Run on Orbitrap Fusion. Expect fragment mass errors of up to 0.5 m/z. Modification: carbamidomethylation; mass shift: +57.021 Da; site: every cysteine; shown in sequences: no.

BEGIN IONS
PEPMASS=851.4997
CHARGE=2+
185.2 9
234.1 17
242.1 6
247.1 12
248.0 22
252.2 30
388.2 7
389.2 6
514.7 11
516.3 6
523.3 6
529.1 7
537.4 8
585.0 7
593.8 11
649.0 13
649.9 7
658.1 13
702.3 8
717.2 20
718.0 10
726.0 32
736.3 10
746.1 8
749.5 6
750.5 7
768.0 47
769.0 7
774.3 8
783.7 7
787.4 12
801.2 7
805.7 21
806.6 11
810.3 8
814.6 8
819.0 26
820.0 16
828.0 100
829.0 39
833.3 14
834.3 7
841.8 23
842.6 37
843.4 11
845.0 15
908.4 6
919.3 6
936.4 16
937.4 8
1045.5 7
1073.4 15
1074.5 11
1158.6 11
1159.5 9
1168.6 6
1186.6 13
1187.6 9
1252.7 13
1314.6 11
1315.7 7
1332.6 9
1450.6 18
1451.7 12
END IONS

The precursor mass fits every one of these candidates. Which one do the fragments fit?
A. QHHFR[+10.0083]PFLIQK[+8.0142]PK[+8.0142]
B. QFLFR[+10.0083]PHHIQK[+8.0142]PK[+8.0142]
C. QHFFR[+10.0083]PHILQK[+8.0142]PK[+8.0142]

Final answer: B, QFLFR[+10.0083]PHHIQK[+8.0142]PK[+8.0142].

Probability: 99%
Ions assigned:
y2: 252.2
y3: 388.2
y4: 516.3
y12++: 787.4
b5: 702.3
b7: 936.4
b8: 1073.4
b8++: 537.4
b9: 1186.6
b9++: 593.8
b10: 1314.6
b11: 1450.6
b11++: 726.0
y2-H2O: 234.1
b7-NH3: 919.3
b9-H2O: 1168.6
a2: 248.0
a7: 908.4
a8: 1045.5
parent-H2O++: 842.6
b7 isotope: 937.4
b8 isotope: 1074.5
b9 isotope: 1187.6
b10 isotope: 1315.7
b11 isotope: 1451.7